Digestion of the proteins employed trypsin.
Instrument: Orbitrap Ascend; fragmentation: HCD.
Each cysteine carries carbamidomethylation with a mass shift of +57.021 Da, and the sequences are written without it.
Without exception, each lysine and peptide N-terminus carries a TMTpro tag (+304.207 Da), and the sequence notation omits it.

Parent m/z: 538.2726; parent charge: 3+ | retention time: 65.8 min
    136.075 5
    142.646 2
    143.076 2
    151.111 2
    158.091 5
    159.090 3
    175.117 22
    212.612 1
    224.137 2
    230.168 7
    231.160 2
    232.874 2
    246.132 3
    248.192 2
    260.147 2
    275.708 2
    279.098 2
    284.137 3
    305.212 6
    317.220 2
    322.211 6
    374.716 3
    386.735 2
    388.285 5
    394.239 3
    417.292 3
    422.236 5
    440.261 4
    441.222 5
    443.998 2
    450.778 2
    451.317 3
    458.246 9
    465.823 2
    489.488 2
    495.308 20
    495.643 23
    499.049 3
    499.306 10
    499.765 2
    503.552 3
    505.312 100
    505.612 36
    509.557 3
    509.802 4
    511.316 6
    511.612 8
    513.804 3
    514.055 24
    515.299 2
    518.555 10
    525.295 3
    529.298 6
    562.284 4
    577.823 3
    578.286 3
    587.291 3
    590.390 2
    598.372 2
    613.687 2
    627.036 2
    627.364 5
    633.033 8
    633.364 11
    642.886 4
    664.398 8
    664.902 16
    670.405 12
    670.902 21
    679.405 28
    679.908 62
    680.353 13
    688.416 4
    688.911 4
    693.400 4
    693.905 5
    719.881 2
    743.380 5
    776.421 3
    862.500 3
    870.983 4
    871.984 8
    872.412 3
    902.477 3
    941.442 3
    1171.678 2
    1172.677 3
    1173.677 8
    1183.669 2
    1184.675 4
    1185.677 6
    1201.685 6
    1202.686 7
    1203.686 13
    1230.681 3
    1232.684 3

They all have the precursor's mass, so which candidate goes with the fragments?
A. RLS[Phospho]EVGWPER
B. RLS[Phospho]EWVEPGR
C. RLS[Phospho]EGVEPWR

C, RLS[Phospho]EGVEPWR. Matching the b and y ions to the spectrum gives 5 for A, 5 for B and 7 for C.

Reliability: 99%
Annotation:
y1: 175.117
y3: 458.246
y4: 587.291
y6: 743.380
y7: 872.412
b1++: 231.160
b7++: 578.286
y1-NH3: 158.091
y3-NH3: 441.222
y8-H3PO4: 941.442
b3-H3PO4++: 322.211
b4-H3PO4++: 386.735
b7-H3PO4++: 529.298
b8-H3PO4++: 577.823
parent-H3PO4+++: 505.612
imm. W: 159.090
intact tag: 305.212